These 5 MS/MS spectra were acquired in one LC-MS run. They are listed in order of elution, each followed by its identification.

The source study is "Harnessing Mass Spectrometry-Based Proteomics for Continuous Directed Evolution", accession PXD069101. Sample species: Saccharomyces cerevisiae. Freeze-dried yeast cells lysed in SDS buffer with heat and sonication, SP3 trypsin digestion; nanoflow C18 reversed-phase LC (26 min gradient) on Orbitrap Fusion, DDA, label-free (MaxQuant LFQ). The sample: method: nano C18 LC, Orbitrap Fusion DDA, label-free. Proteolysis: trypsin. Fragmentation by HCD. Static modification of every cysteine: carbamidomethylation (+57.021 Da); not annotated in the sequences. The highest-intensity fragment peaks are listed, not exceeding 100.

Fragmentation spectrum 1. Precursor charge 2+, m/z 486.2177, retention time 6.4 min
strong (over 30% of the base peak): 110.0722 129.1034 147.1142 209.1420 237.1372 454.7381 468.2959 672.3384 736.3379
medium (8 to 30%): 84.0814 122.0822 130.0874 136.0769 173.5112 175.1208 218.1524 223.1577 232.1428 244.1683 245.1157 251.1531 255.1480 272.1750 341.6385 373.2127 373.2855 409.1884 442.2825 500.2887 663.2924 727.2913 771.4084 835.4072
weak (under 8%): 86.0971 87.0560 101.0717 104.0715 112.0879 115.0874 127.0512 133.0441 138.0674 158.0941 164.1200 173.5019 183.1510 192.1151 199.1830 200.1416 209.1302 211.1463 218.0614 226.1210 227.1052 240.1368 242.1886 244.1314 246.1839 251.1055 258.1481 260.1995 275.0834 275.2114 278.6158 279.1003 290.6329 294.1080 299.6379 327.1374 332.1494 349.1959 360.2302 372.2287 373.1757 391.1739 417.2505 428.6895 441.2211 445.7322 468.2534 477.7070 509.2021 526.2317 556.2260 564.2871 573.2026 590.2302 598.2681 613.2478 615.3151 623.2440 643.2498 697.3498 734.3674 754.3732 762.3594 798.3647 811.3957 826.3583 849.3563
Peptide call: CGGPNHMAK - 99%
Elemental formula: C38H62N14O12S2
Calculated monoisotopic mass: 970.4113 Da
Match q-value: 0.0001
What each peak is: 84.0814 -> imm. K-NH3, 87.0560 -> imm. N, 110.0722 -> imm. H, 129.1034 -> y(1)-H2O, 130.0874 -> y(1)-NH3, 133.0441 -> a(1), 147.1142 -> y(1), 200.1416 -> y(2)-H2O, 218.0614 -> b(2), 218.1524 -> y(2), 275.0834 -> b(3), 349.1959 -> y(3), 477.7070 -> p-NH3²⁺, 623.2440 -> b(6), 697.3498 -> y(6), 754.3732 -> y(7), 811.3957 -> y(8)
Probably co-isolated: HVGDM(ox)GNVK, charge 2, m/z 486.74; its peaks: 237.1372 -> b(2), 246.1839 -> y(2), 360.2302 -> y(3), 409.1884 -> b(4), 417.2505 -> y(4), 556.2260 -> b(5), 564.2871 -> y(5), 613.2478 -> b(6), 727.2913 -> b(7), 736.3379 -> y(7), 826.3583 -> b(8), 835.4072 -> y(8)

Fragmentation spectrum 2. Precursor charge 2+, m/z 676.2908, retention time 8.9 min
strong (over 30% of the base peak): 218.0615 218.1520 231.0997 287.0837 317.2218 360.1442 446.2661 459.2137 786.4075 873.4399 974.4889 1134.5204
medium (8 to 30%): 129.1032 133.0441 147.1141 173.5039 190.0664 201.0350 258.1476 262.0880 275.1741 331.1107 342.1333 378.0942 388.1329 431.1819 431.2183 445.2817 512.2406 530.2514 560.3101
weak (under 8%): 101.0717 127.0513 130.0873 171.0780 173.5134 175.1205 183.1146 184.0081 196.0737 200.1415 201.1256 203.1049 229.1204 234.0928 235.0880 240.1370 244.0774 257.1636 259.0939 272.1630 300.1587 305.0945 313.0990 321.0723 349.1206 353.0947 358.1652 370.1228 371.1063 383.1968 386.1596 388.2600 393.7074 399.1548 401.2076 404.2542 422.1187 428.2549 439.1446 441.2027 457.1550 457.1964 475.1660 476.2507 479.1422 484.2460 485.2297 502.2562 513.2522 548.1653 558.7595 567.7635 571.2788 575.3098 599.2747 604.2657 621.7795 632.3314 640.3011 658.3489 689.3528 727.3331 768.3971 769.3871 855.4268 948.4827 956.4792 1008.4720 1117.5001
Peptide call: GCCTSPEDGLQK - 99%
Elemental formula: C52H86N16O22S2
Calculated monoisotopic mass: 1350.5544 Da
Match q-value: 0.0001
What each peak is: 101.0717 -> imm. Q, 129.1032 -> y(1)-H2O, 130.0873 -> y(1)-NH3, 133.0441 -> imm. C(cam), 147.1141 -> y(1), 190.0664 -> a(2), 218.0615 -> b(2), 257.1636 -> y(2)-H2O, 258.1476 -> y(2)-NH3, 275.1741 -> y(2), 331.1107 -> int. CTS-H2O, 342.1333 -> int. PED, 349.1206 -> int. CTS, 378.0942 -> b(3), 388.2600 -> y(3), 393.7074 -> y(7)²⁺, 399.1548 -> int. PEDG, 422.1187 -> int. CCT, 428.2549 -> y(4)-NH3, 445.2817 -> y(4), 479.1422 -> b(4), 512.2406 -> int. PEDGL, 548.1653 -> b(5)-H2O, 558.7595 -> y(10)-H2O²⁺, 560.3101 -> y(5), 567.7635 -> y(10)²⁺, 640.3011 -> int. PEDGLQ, 689.3528 -> y(6), 768.3971 -> y(7)-H2O, 769.3871 -> y(7)-NH3, 786.4075 -> y(7), 855.4268 -> y(8)-H2O, 873.4399 -> y(8), 956.4792 -> y(9)-H2O, 974.4889 -> y(9), 1117.5001 -> y(10)-NH3, 1134.5204 -> y(10)

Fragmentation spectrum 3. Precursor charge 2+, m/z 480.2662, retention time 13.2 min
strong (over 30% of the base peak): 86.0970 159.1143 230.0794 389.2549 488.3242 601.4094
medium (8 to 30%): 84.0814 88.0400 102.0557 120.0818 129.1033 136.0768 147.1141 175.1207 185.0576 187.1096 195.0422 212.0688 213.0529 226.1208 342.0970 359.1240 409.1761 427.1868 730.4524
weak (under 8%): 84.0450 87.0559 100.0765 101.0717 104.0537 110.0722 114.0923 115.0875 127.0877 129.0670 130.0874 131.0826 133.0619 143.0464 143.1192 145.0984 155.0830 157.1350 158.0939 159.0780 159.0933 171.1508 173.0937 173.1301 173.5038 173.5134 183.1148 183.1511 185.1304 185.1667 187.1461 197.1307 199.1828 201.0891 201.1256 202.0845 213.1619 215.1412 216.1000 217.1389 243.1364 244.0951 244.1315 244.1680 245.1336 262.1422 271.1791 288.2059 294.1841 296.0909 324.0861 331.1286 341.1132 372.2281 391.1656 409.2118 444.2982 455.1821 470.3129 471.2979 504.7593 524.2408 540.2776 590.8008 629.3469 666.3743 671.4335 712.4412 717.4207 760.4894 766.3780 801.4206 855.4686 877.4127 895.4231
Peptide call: DNEIVTIR - 99%
Elemental formula: C40H70N12O15
Calculated monoisotopic mass: 958.5084 Da
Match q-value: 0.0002
What each peak is: 84.0450 -> imm. E-H2O, 86.0970 -> imm. L/I, 87.0559 -> imm. N, 88.0400 -> a(1), 102.0557 -> imm. E, 158.0939 -> y(1)-NH3, 173.1301 -> int. VT-CO, 175.1207 -> y(1), 183.1148 -> int. VT-H2O, 185.1667 -> int. IV-CO, 187.1461 -> int. TI-CO, 197.1307 -> int. TI-H2O, 201.1256 -> int. VT, 202.0845 -> a(2), 212.0688 -> b(2)-H2O, 213.0529 -> b(2)-NH3, 213.1619 -> int. IV, 215.1412 -> int. TI, 216.1000 -> int. NE-CO, 230.0794 -> b(2), 243.1364 -> int. EI, 244.0951 -> int. NE, 271.1791 -> y(2)-NH3, 288.2059 -> y(2), 331.1286 -> a(3), 341.1132 -> b(3)-H2O, 342.0970 -> b(3)-NH3, 359.1240 -> b(3), 372.2281 -> y(3)-NH3, 389.2549 -> y(3), 455.1821 -> b(4)-NH3, 470.3129 -> y(4)-H2O, 471.2979 -> y(4)-NH3, 488.3242 -> y(4), 601.4094 -> y(5), 712.4412 -> y(6)-H2O, 730.4524 -> y(6)
Probably co-isolated: SVATAIENKDFDK, charge 3, m/z 479.92; its peaks: 147.1141 -> y(1), 187.1096 -> b(2), 262.1422 -> y(2), 409.2118 -> y(3), 524.2408 -> y(4), 766.3780 -> y(6), 895.4231 -> y(7)

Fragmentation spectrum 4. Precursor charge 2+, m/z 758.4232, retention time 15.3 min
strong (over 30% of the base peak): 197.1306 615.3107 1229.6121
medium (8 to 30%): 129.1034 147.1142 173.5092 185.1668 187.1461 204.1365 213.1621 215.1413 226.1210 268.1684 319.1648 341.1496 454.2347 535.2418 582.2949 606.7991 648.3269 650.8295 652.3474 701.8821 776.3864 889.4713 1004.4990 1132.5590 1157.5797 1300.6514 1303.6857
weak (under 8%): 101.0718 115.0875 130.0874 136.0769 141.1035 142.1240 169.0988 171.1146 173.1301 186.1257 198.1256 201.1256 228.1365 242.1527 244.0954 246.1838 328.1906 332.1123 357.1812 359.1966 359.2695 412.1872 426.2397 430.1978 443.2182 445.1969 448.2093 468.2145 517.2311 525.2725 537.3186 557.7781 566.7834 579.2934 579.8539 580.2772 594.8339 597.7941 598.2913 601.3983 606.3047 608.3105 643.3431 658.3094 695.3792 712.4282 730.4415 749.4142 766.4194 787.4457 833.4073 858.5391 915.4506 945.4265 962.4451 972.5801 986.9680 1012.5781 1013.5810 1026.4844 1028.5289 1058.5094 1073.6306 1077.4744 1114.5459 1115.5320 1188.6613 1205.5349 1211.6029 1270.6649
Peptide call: LVDDTNKELELVK - 99%
Elemental formula: C66H114N16O24
Calculated monoisotopic mass: 1514.8192 Da
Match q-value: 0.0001
What each peak is: 129.1034 -> y(1)-H2O, 130.0874 -> y(1)-NH3, 147.1142 -> y(1), 185.1668 -> a(2), 213.1621 -> b(2), 246.1838 -> y(2), 328.1906 -> b(3), 332.1123 -> int. DDT, 359.2695 -> y(3), 443.2182 -> b(4), 537.3186 -> y(9)²⁺, 579.2934 -> b(10)²⁺, 594.8339 -> y(10)²⁺, 601.3983 -> y(5), 643.3431 -> y(11)-H2O²⁺, 652.3474 -> y(11)²⁺, 658.3094 -> b(6), 701.8821 -> y(12)²⁺, 712.4282 -> y(6)-H2O, 730.4415 -> y(6), 749.4142 -> p-H2O²⁺, 858.5391 -> y(7), 915.4506 -> b(8), 972.5801 -> y(8), 1028.5289 -> b(9), 1073.6306 -> y(9), 1157.5797 -> b(10), 1188.6613 -> y(10), 1270.6649 -> b(11), 1303.6857 -> y(11)

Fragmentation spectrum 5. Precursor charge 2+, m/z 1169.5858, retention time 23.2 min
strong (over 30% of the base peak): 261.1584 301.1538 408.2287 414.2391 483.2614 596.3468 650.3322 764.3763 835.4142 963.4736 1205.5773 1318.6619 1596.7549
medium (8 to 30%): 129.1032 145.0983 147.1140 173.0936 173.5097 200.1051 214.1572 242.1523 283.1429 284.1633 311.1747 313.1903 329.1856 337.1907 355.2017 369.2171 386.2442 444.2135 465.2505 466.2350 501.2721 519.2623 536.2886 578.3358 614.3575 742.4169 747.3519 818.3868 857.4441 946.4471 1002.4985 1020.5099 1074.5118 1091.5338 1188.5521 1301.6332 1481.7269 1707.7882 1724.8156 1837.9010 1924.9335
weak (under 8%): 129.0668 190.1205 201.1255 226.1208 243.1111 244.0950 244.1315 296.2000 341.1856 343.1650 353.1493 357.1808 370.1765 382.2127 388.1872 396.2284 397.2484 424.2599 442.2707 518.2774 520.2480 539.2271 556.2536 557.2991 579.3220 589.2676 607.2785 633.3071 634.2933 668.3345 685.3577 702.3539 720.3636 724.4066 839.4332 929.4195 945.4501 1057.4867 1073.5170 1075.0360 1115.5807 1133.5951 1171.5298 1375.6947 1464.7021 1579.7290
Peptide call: TAQLSLQDYLNQQANNQFNK - 99%
Elemental formula: C100H156N30O35
Calculated monoisotopic mass: 2337.1349 Da
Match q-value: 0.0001
What each peak is: 129.1032 -> y(1)-H2O, 145.0983 -> a(2), 147.1140 -> y(1), 173.0936 -> b(2), 200.1051 -> int. AQ, 201.1255 -> int. LS, 214.1572 -> int. QL-CO, 242.1523 -> int. QL, 243.1111 -> int. NQ, 244.0950 -> int. QD, 244.1315 -> y(2)-NH3, 261.1584 -> y(2), 283.1429 -> b(3)-H2O, 301.1538 -> b(3), 311.1747 -> int. QLS-H2O, 313.1903 -> int. AQL, 329.1856 -> int. QLS, 357.1808 -> int. LQD, 386.2442 -> a(4), 396.2284 -> b(4)-H2O, 408.2287 -> y(3), 414.2391 -> b(4), 442.2707 -> int. QLSL, 444.2135 -> int. SLQD, 483.2614 -> b(5)-H2O, 501.2721 -> b(5), 518.2774 -> y(4)-H2O, 519.2623 -> y(4)-NH3, 520.2480 -> int. LQDY, 536.2886 -> y(4), 596.3468 -> b(6)-H2O, 614.3575 -> b(6), 633.3071 -> y(5)-NH3, 650.3322 -> y(5), 724.4066 -> b(7)-H2O, 742.4169 -> b(7), 747.3519 -> y(6)-NH3, 764.3763 -> y(6), 818.3868 -> y(7)-NH3, 835.4142 -> y(7), 839.4332 -> b(8)-H2O, 857.4441 -> b(8), 946.4471 -> y(8)-NH3, 963.4736 -> y(8), 1002.4985 -> b(9)-H2O, 1020.5099 -> b(9), 1074.5118 -> y(9)-NH3, 1075.0360 -> y(18)-NH3²⁺, 1091.5338 -> y(9), 1115.5807 -> b(10)-H2O, 1133.5951 -> b(10), 1188.5521 -> y(10)-NH3, 1205.5773 -> y(10), 1301.6332 -> y(11)-NH3, 1318.6619 -> y(11), 1375.6947 -> b(12), 1464.7021 -> y(12)-NH3, 1481.7269 -> y(12), 1579.7290 -> y(13)-NH3, 1596.7549 -> y(13), 1707.7882 -> y(14)-NH3, 1724.8156 -> y(14), 1837.9010 -> y(15), 1924.9335 -> y(16)